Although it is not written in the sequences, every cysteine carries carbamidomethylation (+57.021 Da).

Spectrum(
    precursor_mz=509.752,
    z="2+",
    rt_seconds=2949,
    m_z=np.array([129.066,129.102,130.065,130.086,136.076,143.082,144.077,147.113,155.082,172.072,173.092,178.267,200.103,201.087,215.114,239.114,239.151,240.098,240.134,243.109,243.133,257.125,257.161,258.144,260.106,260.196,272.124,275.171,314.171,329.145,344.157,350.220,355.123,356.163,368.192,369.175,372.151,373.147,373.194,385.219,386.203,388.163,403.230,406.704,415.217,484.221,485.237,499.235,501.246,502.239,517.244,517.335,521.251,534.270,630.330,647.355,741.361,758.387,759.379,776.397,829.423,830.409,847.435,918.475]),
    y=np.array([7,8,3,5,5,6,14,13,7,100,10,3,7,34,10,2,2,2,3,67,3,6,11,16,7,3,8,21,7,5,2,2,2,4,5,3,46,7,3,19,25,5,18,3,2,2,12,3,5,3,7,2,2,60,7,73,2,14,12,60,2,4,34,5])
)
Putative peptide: [Carbamyl]-GAAELMQQK, fairly high, 90%
Modifications: carbamylation on the N-terminus | Molecular formula: C41H71N13O15S | Bonds covered: 8 of 8 | From protein: Betaine--homocysteine S-methyltransferase 1 (Bhmt, O35490) | Location: 378-386 | Taxon: Mus musculus | Order not fixed by the main ion series: none
Interpreted peaks:
129.102 y1-H2O
130.086 y1-NH3
143.082 internal AA
144.077 a2
147.113 y1
172.072 b2
173.092 internal AE-CO
201.087 internal AE
215.114 a3
243.109 b3
243.133 internal EL
257.125 internal QQ
257.161 y2-H2O
258.144 y2-NH3
260.106 internal MQ
272.124 internal AAE
275.171 y2
314.171 internal AEL
344.157 a4
372.151 b4
385.219 y3-H2O
386.203 y3-NH3
388.163 internal MQQ
403.230 y3
415.217 y7-H2O^2
485.237 b5
501.246 internal LMQQ
517.244 y4-NH3
534.270 y4
630.330 y5-NH3
647.355 y5
758.387 y6-H2O
776.397 y6
829.423 y7-H2O
830.409 y7-NH3
847.435 y7
918.475 y8

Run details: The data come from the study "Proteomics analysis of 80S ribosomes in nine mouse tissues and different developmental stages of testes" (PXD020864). Species of origin: Mus musculus. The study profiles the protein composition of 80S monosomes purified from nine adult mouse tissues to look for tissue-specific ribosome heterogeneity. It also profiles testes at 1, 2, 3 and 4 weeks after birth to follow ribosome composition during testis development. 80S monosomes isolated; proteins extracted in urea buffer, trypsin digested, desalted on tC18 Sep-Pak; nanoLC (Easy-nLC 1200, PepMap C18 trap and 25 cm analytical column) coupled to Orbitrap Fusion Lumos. Experimental condition: material: liver; time: adult; extract: 80S ribosome (monosome) proteins. Proteins were cut into peptides with trypsin. Peptides were fragmented with HCD and the spectra were recorded on Orbitrap Fusion Lumos.